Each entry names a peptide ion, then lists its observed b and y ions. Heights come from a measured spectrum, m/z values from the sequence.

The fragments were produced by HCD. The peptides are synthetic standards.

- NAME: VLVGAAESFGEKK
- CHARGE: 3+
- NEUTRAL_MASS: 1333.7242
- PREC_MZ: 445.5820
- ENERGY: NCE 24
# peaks
147.113; 6 [y1+],
213.160; 28 [b2+],
275.208; 3 [y2+],
448.230; 4 [y8++],
461.272; 3 [y4+],
483.748; 10 [y9++],
512.259; 40 [y10++],
561.793; 100 [y11++],
608.340; 3 [y5+],
618.335; 19 [y12++],
695.372; 6 [y6+],
824.415; 6 [y7+],
895.452; 5 [y8+],
1023.511; 8 [y10+]

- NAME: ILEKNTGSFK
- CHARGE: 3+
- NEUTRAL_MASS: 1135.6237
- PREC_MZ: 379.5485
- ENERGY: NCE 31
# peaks
147.113; 58 [y1+],
227.175; 11 [b2+],
294.181; 32 [y2+],
327.166; 2 [y6++],
381.213; 16 [y3+],
391.214; 31 [y7++],
438.235; 49 [y4+],
455.735; 11 [y8++],
512.277; 19 [y9++],
539.282; 51 [y5+],
653.325; 100 [y6+],
781.420; 58 [y7+],
910.463; 29 [y8+]

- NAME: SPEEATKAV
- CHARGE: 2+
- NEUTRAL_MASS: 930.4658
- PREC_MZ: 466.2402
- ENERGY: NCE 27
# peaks
118.086; 10 [y1+],
185.092; 28 [b2+],
189.123; 17 [y2+],
245.155; 1 [y5++],
309.676; 1 [y6++],
314.135; 17 [b3+],
317.218; 9 [y3+],
372.182; 4 [b7++],
374.198; 2 [y7++],
407.701; 17 [b8++],
418.266; 12 [y4+],
422.724; 100 [y8++],
443.177; 12 [b4+],
489.303; 23 [y5+],
514.214; 9 [b5+],
615.262; 8 [b6+],
618.346; 24 [y6+],
743.357; 10 [b7+],
747.388; 30 [y7+],
814.394; 10 [b8+],
844.441; 2 [y8+]

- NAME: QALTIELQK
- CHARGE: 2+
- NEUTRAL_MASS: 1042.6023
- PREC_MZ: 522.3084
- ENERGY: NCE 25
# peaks
147.113; 23 [y1+],
200.103; 34 [b2+],
275.171; 11 [y2+],
313.187; 21 [b3+],
315.695; 1 [y5++],
366.219; 17 [y6++],
388.255; 20 [y3+],
414.235; 2 [b4+],
422.761; 16 [y7++],
458.279; 1 [y8++],
517.298; 88 [y4+],
527.319; 1 [b5+],
630.382; 77 [y5+],
656.361; 1 [b6+],
731.430; 100 [y6+],
769.445; 1 [b7+],
844.514; 65 [y7+],
897.504; 1 [b8+],
915.551; 11 [y8+]

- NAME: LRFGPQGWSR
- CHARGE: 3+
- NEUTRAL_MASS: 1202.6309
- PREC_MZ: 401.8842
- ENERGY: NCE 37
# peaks
175.119; 25 [y1+],
209.134; 1 [b3++],
224.619; 1 [y3++],
237.645; 2 [b4++],
262.151; 23 [y2+],
270.192; 22 [b2+],
286.171; 4 [b5++],
317.159; 1 [y5++],
365.685; 1 [y6++],
417.261; 6 [b3+],
448.230; 13 [y3+],
474.282; 100 [b4+],
505.252; 58 [y4+],
545.781; 2 [y9++],
571.335; 2 [b5+],
633.310; 9 [y5+],
699.394; 2 [b6+],
730.363; 1 [y6+],
756.415; 2 [b7+],
787.385; 1 [y7+]

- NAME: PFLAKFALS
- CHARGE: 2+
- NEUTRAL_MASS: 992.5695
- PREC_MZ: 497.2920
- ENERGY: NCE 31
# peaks
106.050; 14 [y1+],
219.134; 17 [y2+],
245.128; 100 [b2+],
290.171; 1 [y3+],
352.710; 3 [b6++],
358.213; 28 [b3+],
388.229; 16 [b7++],
429.250; 17 [b4+],
437.239; 4 [y4+],
444.771; 7 [b8++],
557.345; 9 [b5+],
565.334; 20 [y5+],
636.372; 34 [y6+],
704.413; 7 [b6+],
749.456; 46 [y7+],
775.450; 22 [b7+],
888.534; 5 [b8+],
896.524; 25 [y8+]

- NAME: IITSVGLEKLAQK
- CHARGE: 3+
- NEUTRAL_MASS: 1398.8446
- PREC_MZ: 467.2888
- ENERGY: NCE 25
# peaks
147.113; 2 [y1+],
227.175; 12 [b2+],
275.171; 1 [y2+],
328.223; 1 [b3+],
346.208; 1 [y3+],
358.719; 1 [y6++],
415.255; 1 [b4+],
415.261; 1 [y7++],
443.771; 3 [y8++],
459.293; 1 [y4+],
493.306; 6 [y9++],
536.822; 8 [y10++],
587.346; 100 [y11++],
643.888; 19 [y12++],
716.430; 2 [y6+],
829.514; 1 [y7+],
886.536; 4 [y8+],
985.604; 1 [y9+],
1072.636; 1 [y10+]

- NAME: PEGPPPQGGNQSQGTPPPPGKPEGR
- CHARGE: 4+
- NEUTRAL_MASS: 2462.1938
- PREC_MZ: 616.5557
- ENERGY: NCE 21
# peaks
284.124; 8 [b3+],
344.526; 10 [y10+++],
381.177; 6 [b4+],
478.230; 22 [b5+],
516.285; 100 [y10++],
566.809; 14 [y11++],
587.627; 14 [y18+++],
595.320; 71 [y12++],
659.349; 28 [y13++],
702.865; 35 [y14++],
703.341; 39 [b7+],
880.937; 9 [y18++]

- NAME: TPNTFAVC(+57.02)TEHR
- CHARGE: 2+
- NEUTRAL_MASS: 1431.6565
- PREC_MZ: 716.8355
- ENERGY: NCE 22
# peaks
175.119; 23 [y1+],
199.108; 15 [b2+],
312.178; 31 [y2+],
313.151; 10 [b3+],
414.198; 39 [b4+],
441.220; 16 [y3+],
542.268; 13 [y4+],
560.764; 11 [y9++],
561.267; 34 [b5+],
617.785; 100 [y10++],
632.304; 22 [b6+],
666.312; 53 [y11++],
702.299; 55 [y5+],
731.372; 23 [b7+],
801.367; 49 [y6+],
872.404; 97 [y7+],
1019.473; 52 [y8+],
1120.520; 24 [y9+],
1121.493; 24 [b10+],
1234.563; 22 [y10+],
1258.552; 14 [b11+]

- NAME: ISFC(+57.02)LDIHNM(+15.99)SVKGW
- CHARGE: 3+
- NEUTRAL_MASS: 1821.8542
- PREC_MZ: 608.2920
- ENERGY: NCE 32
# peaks
201.123; 82 [b2+],
205.097; 19 [y1+],
262.119; 42 [y2+],
390.214; 100 [y3+],
487.729; 23 [y8++],
489.282; 6 [y4+],
508.222; 5 [b4+],
544.271; 43 [y9++],
576.314; 18 [y5+],
601.785; 25 [y10++],
658.327; 68 [y11++],
723.349; 13 [y6+],
738.342; 75 [y12++],
811.876; 39 [y13++],
837.392; 38 [y7+],
855.392; 53 [y14++],
974.451; 43 [y8+],
1087.535; 24 [y9+],
1202.562; 19 [y10+],
1315.646; 15 [y11+]

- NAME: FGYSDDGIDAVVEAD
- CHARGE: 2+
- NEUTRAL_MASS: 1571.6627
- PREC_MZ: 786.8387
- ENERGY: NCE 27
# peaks
134.045; 71 [y1+],
205.082; 100 [y2+],
334.124; 27 [y3+],
433.193; 20 [y4+],
970.379; 30 [b9+],
1041.416; 62 [b10+],
1140.484; 84 [b11+],
1239.553; 27 [b12+]

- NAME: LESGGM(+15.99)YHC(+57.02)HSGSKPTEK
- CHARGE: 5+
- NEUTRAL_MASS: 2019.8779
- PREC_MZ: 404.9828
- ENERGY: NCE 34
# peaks
147.113; 49 [y1+],
237.632; 37 [y4++],
243.134; 28 [b2+],
276.155; 13 [y2+],
373.706; 16 [y7++],
377.203; 23 [y3+],
417.222; 25 [y8++],
423.200; 22 [y11+++],
474.256; 100 [y4+],
477.554; 17 [y12+++],
564.580; 34 [y15+++],
565.767; 25 [y10++],
634.296; 44 [y11++],
715.828; 32 [y12++],
746.404; 17 [y7+],
833.436; 29 [y8+]

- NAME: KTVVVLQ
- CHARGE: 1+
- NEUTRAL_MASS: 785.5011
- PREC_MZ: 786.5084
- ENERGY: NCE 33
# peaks
147.076; 29 [y1+],
230.150; 15 [b2+],
260.160; 32 [y2+],
329.218; 32 [b3+],
359.229; 5 [y3+],
428.287; 88 [b4+],
458.297; 5 [y4+],
527.355; 100 [b5+],
557.366; 2 [y5+],
640.439; 64 [b6+]